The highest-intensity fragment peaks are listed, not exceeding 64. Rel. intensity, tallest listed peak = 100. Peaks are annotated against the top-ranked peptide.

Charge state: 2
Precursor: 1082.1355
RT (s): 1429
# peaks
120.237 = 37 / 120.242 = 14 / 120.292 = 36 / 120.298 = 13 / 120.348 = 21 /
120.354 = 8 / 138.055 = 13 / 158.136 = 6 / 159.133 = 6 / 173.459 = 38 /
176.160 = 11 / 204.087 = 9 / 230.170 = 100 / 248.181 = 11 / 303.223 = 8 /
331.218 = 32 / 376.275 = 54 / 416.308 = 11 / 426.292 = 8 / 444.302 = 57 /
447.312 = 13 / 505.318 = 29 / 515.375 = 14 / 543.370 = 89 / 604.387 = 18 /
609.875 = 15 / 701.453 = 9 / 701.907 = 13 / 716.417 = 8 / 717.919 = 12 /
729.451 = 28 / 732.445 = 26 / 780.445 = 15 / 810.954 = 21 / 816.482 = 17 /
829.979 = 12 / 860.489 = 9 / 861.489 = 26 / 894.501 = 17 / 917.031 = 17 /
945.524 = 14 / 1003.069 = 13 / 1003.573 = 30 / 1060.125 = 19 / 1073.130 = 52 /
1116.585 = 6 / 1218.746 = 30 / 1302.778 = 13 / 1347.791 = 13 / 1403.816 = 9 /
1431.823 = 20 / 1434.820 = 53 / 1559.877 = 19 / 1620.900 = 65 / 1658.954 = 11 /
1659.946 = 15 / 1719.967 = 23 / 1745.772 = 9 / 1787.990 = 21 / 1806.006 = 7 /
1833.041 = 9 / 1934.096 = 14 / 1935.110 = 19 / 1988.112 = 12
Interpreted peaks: 230.170 intact tag; 303.223 a1; 331.218 b1; 376.275 y1; 416.308 a2; 426.292 b2-H2O; 444.302 b2; 505.318 y2; 515.375 a3; 543.370 b3; 604.387 y3; 609.875 y6^2; 701.453 a4; 716.417 b8^2; 717.919 y8^2; 729.451 b4; 732.445 y4; 780.445 b9^2; 810.954 y9^2; 816.482 b5; 829.979 b10^2; 860.489 y10^2; 861.489 y5; 894.501 b11^2; 917.031 y11^2; 945.524 b6; 1073.130 parent-H2O^2; 1218.746 y6; 1302.778 b7; 1347.791 y7; 1431.823 b8; 1434.820 y8; 1559.877 b9; 1620.900 y9; 1658.954 b10; 1659.946 b10 13C; 1719.967 y10; 1787.990 b11; 1833.041 y11
Call: [TMT6plex]-TLVWSEK[TMT6plex]EQVEK[TMT6plex] [0.99]
Mods: a TMT 6/10/11-plex tag on the N-terminus, a TMT 6/10/11-plex tag on K7 and a TMT 6/10/11-plex tag on K12
Monoisotopic mass: 2162.2556 Da
Precursor mass error: +0.4 ppm
Matched intensity: 72%
Bond coverage: 11 of 11
Protein match: Leukotriene A-4 hydrolase (LTA4H, P09960)
Species: Homo sapiens
Precursor neutral mass: 2162.256 Da
Residues the ladder does not order: none

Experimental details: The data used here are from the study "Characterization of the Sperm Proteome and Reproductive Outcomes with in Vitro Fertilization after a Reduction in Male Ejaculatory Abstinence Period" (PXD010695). The sample was taken from Homo sapiens. Protease for the digest: trypsin. Mass spectrometer: Orbitrap Fusion. Fragmentation method: HCD.